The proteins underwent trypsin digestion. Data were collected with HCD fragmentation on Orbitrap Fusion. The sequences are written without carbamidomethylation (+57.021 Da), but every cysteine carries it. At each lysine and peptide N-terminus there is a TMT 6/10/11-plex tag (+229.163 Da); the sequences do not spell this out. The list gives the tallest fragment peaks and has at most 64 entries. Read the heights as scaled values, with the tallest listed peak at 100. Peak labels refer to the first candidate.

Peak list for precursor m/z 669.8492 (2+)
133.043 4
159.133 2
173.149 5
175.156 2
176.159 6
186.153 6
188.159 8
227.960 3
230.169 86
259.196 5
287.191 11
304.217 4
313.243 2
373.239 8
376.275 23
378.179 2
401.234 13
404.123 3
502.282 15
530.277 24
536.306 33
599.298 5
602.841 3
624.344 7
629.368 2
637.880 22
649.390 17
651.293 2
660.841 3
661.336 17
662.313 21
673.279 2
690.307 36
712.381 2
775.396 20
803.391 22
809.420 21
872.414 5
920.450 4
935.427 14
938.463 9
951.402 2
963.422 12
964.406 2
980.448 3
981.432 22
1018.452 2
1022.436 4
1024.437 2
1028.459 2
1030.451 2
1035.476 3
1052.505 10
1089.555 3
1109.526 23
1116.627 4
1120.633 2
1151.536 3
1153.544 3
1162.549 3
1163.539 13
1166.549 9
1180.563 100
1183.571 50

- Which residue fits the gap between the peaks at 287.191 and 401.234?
  For a gap of 114.043, the match is asparagine (N), with residue mass 114.043.

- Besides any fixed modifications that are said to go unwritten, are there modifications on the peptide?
  No, none.

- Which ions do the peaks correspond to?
  C(cam) immonium at 133.04, tag ion at 230.17, a1 at 259.20, b1 at 287.19, a2 at 373.24, y1 at 376.28, b2 at 401.23, internal NEC at 404.12, a3 at 502.28, b3 at 530.28, y2 at 536.31, y3 at 649.39, parent-18^2 at 660.84, parent-17^2 at 661.34, a4 at 662.31, b4-17 at 673.28, b4 at 690.31, a5 at 775.40, b5 at 803.39, y4 at 809.42, y5-18 at 920.45, a6 at 935.43, y5 at 938.46, b6 at 963.42, y6-17 at 1035.48, y6 at 1052.51

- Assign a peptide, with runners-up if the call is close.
  GNECLCK (confidence 99%)

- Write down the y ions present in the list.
  y1, y2, y3, y4, y5 and y6.

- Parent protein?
  Terribly reduced optic lobes, isoform BD (trol, A0ACD4DAU3), residues 2367 to 2373.

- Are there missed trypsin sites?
  Count: 0.

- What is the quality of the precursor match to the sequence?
  Referenced to the computed m/z of 669.8491, the error is +0.1 ppm.